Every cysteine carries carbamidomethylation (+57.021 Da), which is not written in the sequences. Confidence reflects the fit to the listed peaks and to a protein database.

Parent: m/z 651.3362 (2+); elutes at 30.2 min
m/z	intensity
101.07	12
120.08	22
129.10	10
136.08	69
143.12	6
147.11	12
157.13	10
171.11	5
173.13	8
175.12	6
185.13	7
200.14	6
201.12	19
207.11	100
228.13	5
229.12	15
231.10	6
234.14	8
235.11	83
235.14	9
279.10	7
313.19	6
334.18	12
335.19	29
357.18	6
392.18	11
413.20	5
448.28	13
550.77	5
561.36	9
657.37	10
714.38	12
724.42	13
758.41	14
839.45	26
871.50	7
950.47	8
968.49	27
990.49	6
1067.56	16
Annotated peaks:
y1 +K	147.11
y2 +S	234.14
y3 +T	335.19
y4 +I	448.28
y5 +L	561.36
y6 +Y	724.42
y7 +D	839.45
y8 +E	968.49
y9 +V	1067.56
b2 +AY	235.11
b3 +V	334.18
y1-H2O	129.10
y8-H2O	950.47
a2	207.11
internal VE-CO	201.12
internal VE	229.12
internal DY	279.10
internal YVE	392.18
Y immonium	136.08
ID: AYVEDYLITSK (very high)
Elemental formula: C60H92N12O20 | Calculated mass: 1300.6551 Da | Mass error: +2.1 ppm | Intensity explained: 74% | Cleavages seen: 9 of 10 | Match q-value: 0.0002

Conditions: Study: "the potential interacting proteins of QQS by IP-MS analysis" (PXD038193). Organism of origin: Arabidopsis thaliana. Experimental condition: material: anthers; time: flower stage 12-15; genotype: QQS overexpression (35S:QQS-GFP); extract: anti-GFP immunoprecipitation. The protease here was trypsin. MS/MS on LTQ, fragmentation by HCD.